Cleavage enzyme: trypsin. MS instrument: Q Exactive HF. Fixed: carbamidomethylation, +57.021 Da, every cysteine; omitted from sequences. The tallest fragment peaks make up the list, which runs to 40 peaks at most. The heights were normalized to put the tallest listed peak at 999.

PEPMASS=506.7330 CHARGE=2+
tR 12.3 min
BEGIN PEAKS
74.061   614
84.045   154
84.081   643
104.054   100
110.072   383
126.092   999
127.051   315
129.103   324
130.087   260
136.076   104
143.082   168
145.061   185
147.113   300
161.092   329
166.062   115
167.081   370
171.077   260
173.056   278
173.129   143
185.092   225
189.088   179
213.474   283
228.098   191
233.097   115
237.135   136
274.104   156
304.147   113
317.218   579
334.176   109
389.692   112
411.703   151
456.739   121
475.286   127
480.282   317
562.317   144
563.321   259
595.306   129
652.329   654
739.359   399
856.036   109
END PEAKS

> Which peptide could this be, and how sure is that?
GDTSGDYK[+42.0106]K (firm, 99%)

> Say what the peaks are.
* 147.113 = y1 +K
* 317.218 = y2 +K[+42.0106]
* 480.282 = y3 +Y
* 595.306 = y4 +D
* 652.329 = y5 +G
* 739.359 = y6 +S
* 173.056 = b2 +GD
* 274.104 = b3 +T
* 129.103 = y1-H2O
* 130.087 = y1-NH3
* 411.703 = y7-H2O++
* 145.061 = a2
* 74.061 = imm(T)
* 84.081 = imm(K-NH3)
* 126.092 = imm(K(ac)-NH3)
* 136.076 = imm(Y)